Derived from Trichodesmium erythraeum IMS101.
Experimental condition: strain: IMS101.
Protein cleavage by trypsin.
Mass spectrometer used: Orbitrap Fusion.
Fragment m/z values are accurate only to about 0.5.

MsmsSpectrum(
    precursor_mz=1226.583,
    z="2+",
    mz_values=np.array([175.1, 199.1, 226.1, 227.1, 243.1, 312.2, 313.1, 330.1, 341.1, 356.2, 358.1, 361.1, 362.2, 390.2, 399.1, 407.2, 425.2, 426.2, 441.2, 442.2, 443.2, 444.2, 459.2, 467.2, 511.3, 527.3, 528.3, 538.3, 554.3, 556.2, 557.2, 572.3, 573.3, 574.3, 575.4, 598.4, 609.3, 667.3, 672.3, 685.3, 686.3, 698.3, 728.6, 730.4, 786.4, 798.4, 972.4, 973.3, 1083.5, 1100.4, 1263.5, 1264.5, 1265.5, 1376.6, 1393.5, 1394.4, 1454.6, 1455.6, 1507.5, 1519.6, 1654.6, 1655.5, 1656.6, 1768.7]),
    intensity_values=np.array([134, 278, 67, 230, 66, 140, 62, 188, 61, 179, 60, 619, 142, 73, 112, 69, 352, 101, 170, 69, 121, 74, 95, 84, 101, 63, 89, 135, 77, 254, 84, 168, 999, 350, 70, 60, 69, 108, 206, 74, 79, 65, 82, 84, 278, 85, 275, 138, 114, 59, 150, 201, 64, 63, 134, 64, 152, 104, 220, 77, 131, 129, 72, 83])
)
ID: LLESIELFDEYQGENVPDGER, 99%
Modifications: none | Matched intensity: 65% | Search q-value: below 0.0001 | Species: Trichodesmium erythraeum
Annotated peaks: 175.1 y1; 199.1 a2; 227.1 b2; 356.2 b3; 361.1 y3; 362.2 y3 iso1; 425.2 b4-H2O; 426.2 b4-H2O iso1; 443.2 b4; 459.2 y4-NH3; 528.3 a5; 538.3 b5-H2O; 556.2 b5 or y5-NH3; 573.3 y5; 574.3 y5 iso1; 667.3 b6-H2O; 672.3 y6; 685.3 b6; 786.4 y7; 798.4 b7; 972.4 y9; 973.3 y9 iso1; 1083.5 y10-NH3; 1100.4 y10; 1263.5 y11; 1507.5 y13; 1519.6 b13-H2O; 1654.6 y14; 1655.5 y14 iso1